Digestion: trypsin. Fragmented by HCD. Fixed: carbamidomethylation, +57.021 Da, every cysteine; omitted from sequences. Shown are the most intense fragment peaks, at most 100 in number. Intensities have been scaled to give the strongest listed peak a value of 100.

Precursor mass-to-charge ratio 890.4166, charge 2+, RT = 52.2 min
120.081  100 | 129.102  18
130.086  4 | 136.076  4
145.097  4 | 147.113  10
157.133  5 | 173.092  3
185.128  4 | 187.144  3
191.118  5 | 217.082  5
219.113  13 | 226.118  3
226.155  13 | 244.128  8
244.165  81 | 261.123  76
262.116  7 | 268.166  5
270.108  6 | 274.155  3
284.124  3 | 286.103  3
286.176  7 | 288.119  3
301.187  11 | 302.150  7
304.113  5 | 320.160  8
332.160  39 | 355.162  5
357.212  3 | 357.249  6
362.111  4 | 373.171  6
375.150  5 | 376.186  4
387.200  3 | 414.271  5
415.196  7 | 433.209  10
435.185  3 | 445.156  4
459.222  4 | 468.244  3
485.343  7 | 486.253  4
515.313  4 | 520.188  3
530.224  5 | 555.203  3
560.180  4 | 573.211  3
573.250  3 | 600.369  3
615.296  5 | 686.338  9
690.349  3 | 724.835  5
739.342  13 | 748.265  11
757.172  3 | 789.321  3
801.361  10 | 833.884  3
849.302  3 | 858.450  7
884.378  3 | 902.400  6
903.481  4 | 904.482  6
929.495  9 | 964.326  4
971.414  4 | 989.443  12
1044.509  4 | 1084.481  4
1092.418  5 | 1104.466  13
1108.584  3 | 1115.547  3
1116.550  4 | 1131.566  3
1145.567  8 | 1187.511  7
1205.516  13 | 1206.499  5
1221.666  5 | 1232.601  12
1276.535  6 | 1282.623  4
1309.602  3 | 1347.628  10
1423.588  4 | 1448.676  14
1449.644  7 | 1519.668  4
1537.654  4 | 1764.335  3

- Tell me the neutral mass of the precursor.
  Subtract 1.00728 from the m/z and multiply the result by 2: 1778.819 Da.

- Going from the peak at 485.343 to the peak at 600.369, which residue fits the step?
  Spacing 115.026 -> aspartate (D), residue mass 115.027.

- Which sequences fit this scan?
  {"[Acetyl]-AFATDSTDAEEDKIPK": 0.99}

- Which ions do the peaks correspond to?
  120.081: imm. F | 129.102: y1-H2O+ | 130.086: y1-NH3+ | 145.097: int. AT-CO | 147.113: y1+ | 173.092: int. AT | 191.118: int. FA-CO | 217.082: int. TD | 219.113: int. FA | 226.155: y2-H2O+ | 244.128: int. DK | 244.165: y2+ | 261.123: b2+ | 270.108: int. ATD-H2O | 286.103: int. TDS-H2O | 288.119: int. ATD | 302.150: int. FAT-H2O | 304.113: int. TDS | 320.160: int. FAT | 332.160: b3+ | 355.162: int. EDK-H2O | 357.212: int. DKI | 357.249: y3+ | 373.171: int. EDK | 375.150: int. ATDS | 415.196: b4-H2O+ | 433.209: b4+ | 435.185: int. FATD | 445.156: int. DAEE | 485.343: y4+ | 486.253: int. EDKI | 530.224: b5-H2O+ | 600.369: y5+ | 724.835: y13++ | 858.450: y7+ | 929.495: y8+ | 1145.567: y10+ | 1232.601: y11+ | 1347.628: y12+ | 1423.588: b13+ | 1448.676: y13+

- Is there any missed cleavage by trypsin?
  No cut occurred after K13, so the count is 1.

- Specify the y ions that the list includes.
  y1, y2, y3, y4, y5, y7, y8, y10, y11, y12 and y13.